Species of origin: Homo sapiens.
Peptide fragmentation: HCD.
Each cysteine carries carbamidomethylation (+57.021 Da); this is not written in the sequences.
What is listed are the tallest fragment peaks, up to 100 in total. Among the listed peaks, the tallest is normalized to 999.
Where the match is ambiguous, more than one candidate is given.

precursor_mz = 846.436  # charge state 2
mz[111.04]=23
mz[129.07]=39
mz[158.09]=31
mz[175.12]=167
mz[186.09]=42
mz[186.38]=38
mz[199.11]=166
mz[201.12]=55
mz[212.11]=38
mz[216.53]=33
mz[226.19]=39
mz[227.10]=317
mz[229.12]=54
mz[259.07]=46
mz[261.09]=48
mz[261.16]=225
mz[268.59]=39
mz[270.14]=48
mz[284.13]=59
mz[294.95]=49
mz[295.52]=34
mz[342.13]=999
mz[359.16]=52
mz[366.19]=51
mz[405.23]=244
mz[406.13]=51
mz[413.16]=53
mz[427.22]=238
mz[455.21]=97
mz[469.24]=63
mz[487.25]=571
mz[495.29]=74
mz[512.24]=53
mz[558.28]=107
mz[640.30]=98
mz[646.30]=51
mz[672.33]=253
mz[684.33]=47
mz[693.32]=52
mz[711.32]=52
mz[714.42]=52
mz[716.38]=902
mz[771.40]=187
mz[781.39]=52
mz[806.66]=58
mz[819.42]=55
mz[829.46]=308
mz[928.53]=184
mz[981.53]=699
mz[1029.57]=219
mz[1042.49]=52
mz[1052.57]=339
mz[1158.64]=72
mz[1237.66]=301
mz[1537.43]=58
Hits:
1. PEDIGQAPIVNAPEGGK (prob. 0.99)
PTMs: none; Share of listed intensity explained: 62%; Backbone bonds with an ion: 11 of 16; Organism: Homo sapiens; Measured neutral mass: 1690.857 Da
Fragment ions: 158.09 = int. GQ-CO, 186.09 = int. GQ, 199.11 = a2+, 201.12 = int. DI-CO, 227.10 = b2+, 229.12 = int. DI, 261.16 = y3+, 284.13 = int. PEG, 342.13 = b3+, 427.22 = a4+, 455.21 = b4+, 469.24 = y5-H2O+, 487.25 = y5+, 495.29 = int. PIVNA, 512.24 = b5+, 558.28 = y6+, 640.30 = b6+, 672.33 = y7+, 693.32 = b7-H2O+, 711.32 = b7+, 771.40 = y8+, 981.53 = y10+, 1052.57 = y11+, 1237.66 = y13+